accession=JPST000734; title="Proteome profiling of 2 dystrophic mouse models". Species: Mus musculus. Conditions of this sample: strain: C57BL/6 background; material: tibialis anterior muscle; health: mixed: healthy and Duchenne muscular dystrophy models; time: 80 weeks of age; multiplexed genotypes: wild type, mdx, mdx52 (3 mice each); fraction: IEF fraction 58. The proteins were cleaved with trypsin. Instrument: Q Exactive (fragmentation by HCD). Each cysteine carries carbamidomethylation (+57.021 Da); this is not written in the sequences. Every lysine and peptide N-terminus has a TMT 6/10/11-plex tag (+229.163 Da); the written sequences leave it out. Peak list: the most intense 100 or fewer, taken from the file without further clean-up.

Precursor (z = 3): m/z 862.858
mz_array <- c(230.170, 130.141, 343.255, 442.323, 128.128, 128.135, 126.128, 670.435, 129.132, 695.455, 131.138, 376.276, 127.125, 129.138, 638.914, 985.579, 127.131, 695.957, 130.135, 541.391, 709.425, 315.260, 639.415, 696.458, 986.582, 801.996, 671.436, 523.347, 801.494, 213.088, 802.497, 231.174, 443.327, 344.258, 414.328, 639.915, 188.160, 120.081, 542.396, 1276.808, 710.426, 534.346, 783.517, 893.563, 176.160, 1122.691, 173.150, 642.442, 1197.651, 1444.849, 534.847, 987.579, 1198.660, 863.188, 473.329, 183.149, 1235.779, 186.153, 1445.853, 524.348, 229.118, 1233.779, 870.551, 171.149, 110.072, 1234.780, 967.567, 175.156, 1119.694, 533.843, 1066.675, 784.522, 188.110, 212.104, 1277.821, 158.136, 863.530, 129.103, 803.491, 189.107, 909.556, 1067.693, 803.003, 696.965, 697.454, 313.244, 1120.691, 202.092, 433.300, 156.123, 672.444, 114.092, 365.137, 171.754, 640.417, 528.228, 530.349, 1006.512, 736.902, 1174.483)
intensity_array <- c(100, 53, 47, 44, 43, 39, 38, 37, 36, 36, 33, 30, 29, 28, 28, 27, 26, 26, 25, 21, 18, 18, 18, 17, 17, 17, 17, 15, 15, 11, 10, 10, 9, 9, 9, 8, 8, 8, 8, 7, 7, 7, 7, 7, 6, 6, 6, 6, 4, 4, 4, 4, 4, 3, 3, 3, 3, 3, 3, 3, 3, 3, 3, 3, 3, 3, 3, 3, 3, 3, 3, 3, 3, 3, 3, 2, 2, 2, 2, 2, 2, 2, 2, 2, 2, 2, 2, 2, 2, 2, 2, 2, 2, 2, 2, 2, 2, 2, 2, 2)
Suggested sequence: LVVEISDPDLPLKWFK
Assignment confidence: very high
Lower-ranked matches: none in contention
Chemical formula: C116[13C]12H203N22[15N]3O30 | Calculated mass: 2585.5441 Da | Cleavages seen: 13 of 15 | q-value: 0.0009 | Species: Mus musculus | Stretches of unproven order: P8-D9, P11-L12
Marked peaks:
- 376.276: y1
- 523.347: y2
- 709.425: y3
- 1066.675: y4
- 533.843: y4²⁺
- 1276.808: y6
- 638.914: y6²⁺
- 695.455: y7²⁺
- 801.494: y9²⁺
- 343.255: b1
- 442.323: b2
- 541.391: b3
- 670.435: b4
- 783.517: b5
- 870.551: b6
- 985.579: b7
- 1197.651: b9
- 967.567: b7-H2O
- 315.260: a1
- 414.328: a2
- 642.442: a4
- 213.088: internal DP
- 229.118: internal VE
- 893.563: internal PDLPLK
- 120.081: imm(F)
- 230.170: intact tag
- 126.128: tag reporter
- 127.125: tag reporter
- 127.131: tag reporter
- 128.128: tag reporter
- 128.135: tag reporter
- 129.132: tag reporter
- 129.138: tag reporter
- 130.135: tag reporter
- 130.141: tag reporter
- 131.138: tag reporter
- 231.174: intact tag+i
- 344.258: b1+i
- 443.327: b2+i
- 524.348: y2+i
- 542.396: b3+i
- 639.415: y6²⁺+i
- 639.915: y6²⁺+2i
- 640.417: y6²⁺+3i
- 671.436: b4+i
- 672.444: b4+2i
- 695.957: y7²⁺+i
- 696.458: y7²⁺+2i
- 696.965: y7²⁺+3i
- 710.426: y3+i
- 784.522: b5+i
- 801.996: y9²⁺+i
- 802.497: y9²⁺+2i
- 803.003: y9²⁺+3i
- 986.582: b7+i
- 987.579: b7+2i
- 1198.660: b9+i
- 1277.821: y6+i